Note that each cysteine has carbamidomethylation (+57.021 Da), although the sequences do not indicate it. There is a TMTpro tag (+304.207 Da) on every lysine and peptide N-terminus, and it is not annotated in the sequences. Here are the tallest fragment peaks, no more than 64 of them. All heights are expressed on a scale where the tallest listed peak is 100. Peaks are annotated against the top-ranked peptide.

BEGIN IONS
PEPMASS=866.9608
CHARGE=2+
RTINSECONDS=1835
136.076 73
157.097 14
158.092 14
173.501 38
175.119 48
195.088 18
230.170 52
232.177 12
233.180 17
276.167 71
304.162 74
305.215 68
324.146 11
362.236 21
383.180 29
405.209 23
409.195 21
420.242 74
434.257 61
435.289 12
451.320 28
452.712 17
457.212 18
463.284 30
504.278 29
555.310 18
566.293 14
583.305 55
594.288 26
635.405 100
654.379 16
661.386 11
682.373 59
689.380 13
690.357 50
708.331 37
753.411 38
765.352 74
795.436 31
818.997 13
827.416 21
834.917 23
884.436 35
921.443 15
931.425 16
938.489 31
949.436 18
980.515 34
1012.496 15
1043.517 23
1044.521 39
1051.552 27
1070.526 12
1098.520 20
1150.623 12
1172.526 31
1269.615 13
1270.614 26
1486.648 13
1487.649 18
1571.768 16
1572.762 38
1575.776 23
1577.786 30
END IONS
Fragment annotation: y1 +K = 451.32; y3 +PS = 635.41; y4 +C = 795.44; y7 +GGA = 980.52; y8 +A = 1051.55; y9 +V = 1150.62; b1 +D = 420.24; b2 +Y = 583.31; b3 +V = 682.37; b4 +A = 753.41; b7 +GGA = 938.49; b8 +C = 1098.52; a2 = 555.31; a3 = 654.38; a8 = 1070.53; imm. Y = 136.08; tag ion = 305.22
Suggested sequence: DYVAGGACPSK - almost certain
Mods: only the fixed ones
Elemental formula: C63[13C]14H123N15[15N]4O23S
Monoisotopic mass: 1731.9111 Da
Mass error: -2.3 ppm
Measured neutral mass: 1731.907 Da
Looks chimeric with: ECNGPSYGGAECQGHWVETR (3+), giving y1 = 175.12; y2 = 276.17; y3 = 405.21; y4 = 504.28; b2 = 594.29; y5 = 690.36; b3 = 708.33; b4 = 765.35; y6 = 827.42; y7 = 884.44; b6 = 949.44; y8 = 1012.50; y9 = 1172.53; y13 = 1486.65

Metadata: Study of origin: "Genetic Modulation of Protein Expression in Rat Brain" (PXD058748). Sample organism: Rattus norvegicus. The proteins had been digested by trypsin. Instrument: Orbitrap Fusion; fragmentation: HCD.